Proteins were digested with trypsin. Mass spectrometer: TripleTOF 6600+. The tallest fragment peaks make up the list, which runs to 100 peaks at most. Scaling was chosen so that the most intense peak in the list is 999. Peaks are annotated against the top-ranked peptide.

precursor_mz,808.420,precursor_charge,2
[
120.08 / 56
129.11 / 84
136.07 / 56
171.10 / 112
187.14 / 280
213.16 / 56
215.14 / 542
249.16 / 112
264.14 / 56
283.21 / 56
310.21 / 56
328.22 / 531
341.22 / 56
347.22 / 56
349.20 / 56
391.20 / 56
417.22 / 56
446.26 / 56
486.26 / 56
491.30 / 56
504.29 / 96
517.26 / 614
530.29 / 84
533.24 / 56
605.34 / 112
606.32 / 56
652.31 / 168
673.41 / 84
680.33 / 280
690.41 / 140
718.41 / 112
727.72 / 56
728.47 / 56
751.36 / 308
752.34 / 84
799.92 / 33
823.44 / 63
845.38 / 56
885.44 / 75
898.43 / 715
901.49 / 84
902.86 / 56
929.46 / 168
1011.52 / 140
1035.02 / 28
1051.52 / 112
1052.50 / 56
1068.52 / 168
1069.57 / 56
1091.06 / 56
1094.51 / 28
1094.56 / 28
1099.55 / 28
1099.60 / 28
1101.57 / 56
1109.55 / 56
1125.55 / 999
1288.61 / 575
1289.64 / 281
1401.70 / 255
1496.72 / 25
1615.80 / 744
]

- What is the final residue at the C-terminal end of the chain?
  The residue is lysine (K).

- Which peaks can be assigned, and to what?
  Imm-F = 120.08, a2 = 187.14, b2 = 215.14, b3-H2O = 310.21, b3 = 328.22, y5 = 517.26, b5-H2O = 530.29, b6 = 605.34, y6 = 680.33, a7 = 690.41, b7 = 718.41, y7 = 751.36, parent-NH3 2+ = 799.92, y8 = 898.43, y9 = 1011.52, y10-NH3 = 1051.52, y10 = 1068.52, y11 = 1125.55, y12 = 1288.61, y13 = 1401.70

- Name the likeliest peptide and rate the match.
  TLLYGGIFAYPADSK (near certain)

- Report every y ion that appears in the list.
  y5, y6, y7, y8, y9, y10, y11, y12 and y13.

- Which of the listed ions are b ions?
  b2, b3, b6 and b7.